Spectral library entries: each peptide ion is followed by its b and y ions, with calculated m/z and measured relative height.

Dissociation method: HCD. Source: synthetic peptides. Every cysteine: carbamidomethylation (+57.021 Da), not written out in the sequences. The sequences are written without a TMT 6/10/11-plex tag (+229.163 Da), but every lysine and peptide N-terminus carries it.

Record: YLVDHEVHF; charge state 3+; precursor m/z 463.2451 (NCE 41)
166.086 13 (y1)
303.145 21 (y2)
334.661 2 (y5 2+)
393.234 78 (b1)
402.214 3 (y3)
429.240 21 (b5 2+)
493.761 8 (b6 2+)
506.318 58 (b2)
531.256 2 (y4)
605.386 17 (b3)
720.413 100 (b4)
857.472 6 (b5)
986.514 3 (b6)

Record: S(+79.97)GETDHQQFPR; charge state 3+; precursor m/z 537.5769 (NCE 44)
175.119 100 (y1)
272.172 88 (y2)
397.169 11 (b1)
406.712 17 (y6 2+)
419.240 36 (y3)
532.716 7 (b7 2+)
547.299 67 (y4)
583.233 9 (b3)
675.357 72 (y5)
799.307 23 (b5)
812.416 23 (y6)

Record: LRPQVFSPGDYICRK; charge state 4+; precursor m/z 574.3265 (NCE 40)
250.181 6 (b2 2+)
266.692 3 (y2 2+)
298.708 5 (b3 2+)
343.254 8 (b1)
346.707 3 (y3 2+)
362.737 7 (b4 2+)
376.276 29 (y1)
403.249 2 (y4 2+)
412.271 6 (b5 2+)
413.224 4 (y8 3+)
484.781 69 (y5 2+)
499.355 4 (b2)
529.321 23 (b7 2+)
542.295 3 (y6 2+)
570.805 10 (y7 2+)
577.848 1 (b8 2+)
596.408 9 (b3)
606.359 10 (b9 2+)
619.332 29 (y8 2+)
640.344 2 (b14 3+)
662.848 19 (y9 2+)
663.872 100 (b10 2+)
692.407 3 (y3)
724.467 2 (b4)
736.382 16 (y10 2+)
745.404 11 (b11 2+)
785.916 5 (y11 2+)
801.946 2 (b12 2+)
805.492 1 (y4)
823.535 4 (b5)
849.945 1 (y12 2+)
881.961 1 (b13 2+)
898.472 4 (y13 2+)
968.555 1 (y5)
970.604 4 (b6)
1057.636 6 (b7)
1140.603 1 (y7)
1237.656 3 (y8)
1324.688 1 (y9)
1326.737 5 (b10)
1489.800 1 (b11)

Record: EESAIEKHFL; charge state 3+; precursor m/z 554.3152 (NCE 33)
279.170 12 (y2)
359.213 2 (b1)
387.247 6 (y4 2+)
416.229 12 (y3)
451.768 4 (y5 2+)
488.255 2 (b2)
508.311 2 (y6 2+)
575.287 5 (b3)
587.345 1 (y8 2+)
623.358 100 (b7 2+)
646.325 23 (b4)
691.888 33 (b8 2+)
759.409 7 (b5)
773.487 3 (y4)
888.451 5 (b6)
902.530 3 (y5)

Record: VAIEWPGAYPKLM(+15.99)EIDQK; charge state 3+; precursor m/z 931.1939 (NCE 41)
329.239 55 (b1)
376.276 18 (y1)
400.276 82 (b2)
504.334 52 (y2)
513.360 44 (b3)
619.361 13 (y3)
642.402 100 (b4)
732.445 8 (y4)
788.463 1 (y9 2+)
828.482 28 (b5)
835.987 4 (b11 2+)
861.488 6 (y5)
892.529 1 (b12 2+)
982.556 6 (b7)
1053.593 6 (b8)
1216.656 3 (b9)

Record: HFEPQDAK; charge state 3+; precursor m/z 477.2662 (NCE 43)
184.118 6 (b1 2+)
257.652 4 (b2 2+)
322.174 4 (b3 2+)
367.229 100 (b1)
370.700 4 (b4 2+)
376.276 32 (y1)
394.229 1 (y5 2+)
447.313 46 (y2)
514.298 27 (b2)
562.340 35 (y3)
643.340 23 (b3)
690.398 9 (y4)
787.451 3 (y5)

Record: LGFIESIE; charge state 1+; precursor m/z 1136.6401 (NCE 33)
343.254 41 (b1)
400.276 39 (b2)
477.219 2 (y4)
547.344 100 (b3)
660.428 62 (b4)
789.471 88 (b5)
876.503 75 (b6)
989.587 28 (b7)

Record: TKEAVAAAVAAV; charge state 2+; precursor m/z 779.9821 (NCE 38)
118.086 2 (y1)
189.123 4 (y2)
529.834 42 (b6 2+)
565.353 83 (b7 2+)
600.871 100 (b8 2+)
650.405 22 (b9 2+)
685.924 8 (b10 2+)
817.518 1 (b3)
888.555 2 (b4)
987.624 2 (b5)
1058.661 3 (b6)
1129.698 3 (b7)
1200.735 4 (b8)

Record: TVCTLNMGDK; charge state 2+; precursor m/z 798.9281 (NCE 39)
331.218 50 (b1)
376.276 100 (y1)
430.286 28 (b2)
491.303 7 (y2)
548.324 25 (y3)
590.317 26 (b3)
679.365 19 (y4)
691.365 27 (b4)
793.408 19 (y5)
804.449 15 (b5)
906.492 12 (y6)
918.492 23 (b6)
1007.539 7 (y7)
1049.532 7 (b7)
1106.554 3 (b8)
1167.570 10 (y8)
1221.581 11 (b9)
1266.638 4 (y9)

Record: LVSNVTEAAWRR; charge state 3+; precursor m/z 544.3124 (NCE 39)
175.119 61 (y1)
259.153 2 (y3 2+)
294.672 5 (y4 2+)
330.190 38 (y5 2+)
331.220 2 (y2)
343.254 46 (b1)
394.712 5 (y6 2+)
442.323 100 (b2)
445.236 9 (y7 2+)
494.770 6 (y8 2+)
517.299 6 (y3)
529.355 25 (b3)
551.791 2 (y9 2+)
588.336 7 (y4)
595.307 10 (y10 2+)
643.398 80 (b4)
644.841 16 (y11 2+)
659.374 9 (y5)
728.909 13 (b11 2+)
742.466 21 (b5)
788.416 8 (y6)
843.514 5 (b6)
889.464 7 (y7)
972.556 4 (b7)
1043.593 2 (b8)
1114.631 2 (b9)
1300.710 2 (b10)

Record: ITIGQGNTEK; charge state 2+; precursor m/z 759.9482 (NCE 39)
343.254 100 (b1)
376.276 80 (y1)
444.302 99 (b2)
505.318 25 (y2)
557.386 32 (b3)
606.366 20 (y3)
614.407 24 (b4)
720.409 12 (y4)
742.466 22 (b5)
777.430 45 (y5)
799.488 13 (b6)
905.489 10 (y6)
913.530 15 (b7)
962.510 60 (y7)
1014.578 6 (b8)
1075.594 21 (y8)
1143.621 10 (b9)
1176.642 33 (y9)

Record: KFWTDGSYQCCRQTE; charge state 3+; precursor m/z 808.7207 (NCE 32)
148.060 9 (y1)
249.108 6 (y2)
294.218 12 (b1 2+)
367.752 21 (b2 2+)
460.792 24 (b3 2+)
511.315 10 (b4 2+)
533.268 5 (y4)
568.829 100 (b5 2+)
587.428 13 (b1)
597.340 12 (b6 2+)
640.856 29 (b7 2+)
693.298 7 (y5)
722.387 19 (b8 2+)
734.497 3 (b2)
786.417 23 (b9 2+)
853.329 14 (y6)
866.432 6 (b10 2+)
981.388 7 (y7)
1144.451 8 (y8)
1288.505 37 (y10)
1403.531 7 (y11)
1504.579 5 (y12)